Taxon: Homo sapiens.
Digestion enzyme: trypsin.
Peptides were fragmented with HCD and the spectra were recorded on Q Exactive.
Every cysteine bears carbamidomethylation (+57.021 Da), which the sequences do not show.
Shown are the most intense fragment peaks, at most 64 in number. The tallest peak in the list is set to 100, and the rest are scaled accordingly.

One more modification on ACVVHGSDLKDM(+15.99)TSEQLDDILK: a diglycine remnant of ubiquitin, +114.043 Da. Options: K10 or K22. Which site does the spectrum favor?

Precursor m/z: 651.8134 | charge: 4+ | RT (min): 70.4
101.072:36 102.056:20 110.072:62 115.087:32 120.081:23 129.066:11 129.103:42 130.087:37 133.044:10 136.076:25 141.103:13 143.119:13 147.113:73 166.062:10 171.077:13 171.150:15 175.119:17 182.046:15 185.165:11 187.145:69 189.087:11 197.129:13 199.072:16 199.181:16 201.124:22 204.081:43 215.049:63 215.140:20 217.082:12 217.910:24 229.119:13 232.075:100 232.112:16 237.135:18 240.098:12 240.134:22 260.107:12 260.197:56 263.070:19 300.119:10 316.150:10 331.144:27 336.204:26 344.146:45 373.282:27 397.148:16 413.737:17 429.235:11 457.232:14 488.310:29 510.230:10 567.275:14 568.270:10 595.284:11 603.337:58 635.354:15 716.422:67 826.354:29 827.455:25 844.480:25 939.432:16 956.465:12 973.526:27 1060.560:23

Answer: K10 (ACVVHGSDLK(+114.04)DM(+15.99)TSEQLDDILK). Supporting ion data: y1 at 147.113, y3++ at 187.145 and y6 at 716.422. Fit: K10, not K22.

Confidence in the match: 99%
What each peak is: b2 232.075, y1 147.113, y3++ 187.145, y6 716.422, imm(H) 110.072, y5 603.337, y2 260.197, internal-LDD 344.146, a2 204.081, y1-H2O 129.103, y1-NH3 130.087, imm(Q) 101.072, b8 826.354, y4 488.310, b3 331.144, y3 373.282, y8 973.526, internal-VVH 336.204, y7 844.480, y7-NH3 827.455, y9 1060.560, internal-DL-CO 201.124, imm(E) 102.056, internal-DM(+15.99) 263.070, internal-VH 237.135, y7-H2O++ 413.737, internal-CV-CO 232.112, internal-SE-H2O 199.072, b9 939.432, internal-HGSD 397.148, internal-LDDI 457.232, b5 567.275, internal-DL 229.119, internal-TS-H2O 171.077, internal-CV 260.107, internal-SE 217.082, internal-TS 189.087, imm(C(cam)) 133.044, internal-SDL 316.150